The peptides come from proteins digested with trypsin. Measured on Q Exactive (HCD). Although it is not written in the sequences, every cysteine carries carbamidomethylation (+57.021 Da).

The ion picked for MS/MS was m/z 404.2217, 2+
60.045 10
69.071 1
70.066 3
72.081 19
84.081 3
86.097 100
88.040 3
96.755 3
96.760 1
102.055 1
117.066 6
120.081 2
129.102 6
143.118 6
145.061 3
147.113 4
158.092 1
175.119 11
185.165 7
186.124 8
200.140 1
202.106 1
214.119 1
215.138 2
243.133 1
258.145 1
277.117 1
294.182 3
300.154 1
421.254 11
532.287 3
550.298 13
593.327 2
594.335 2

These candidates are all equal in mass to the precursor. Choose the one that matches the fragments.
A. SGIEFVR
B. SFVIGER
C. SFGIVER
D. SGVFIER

SGIEFVR, option A. For the b and y ions, the match counts are 5 for A, 1 for B, 1 for C and 2 for D.

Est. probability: 95%
Matched peaks:
175.119,y1
421.254,y3
550.298,y4
145.061,b2
258.145,b3
158.092,y1-NH3
532.287,y4-H2O
60.045,a1
117.066,a2
215.138,int(IE-CO)
243.133,int(IE)
277.117,int(EF)
300.154,int(GIE)
72.081,V immonium
86.097,L/I immonium
102.055,E immonium
120.081,F immonium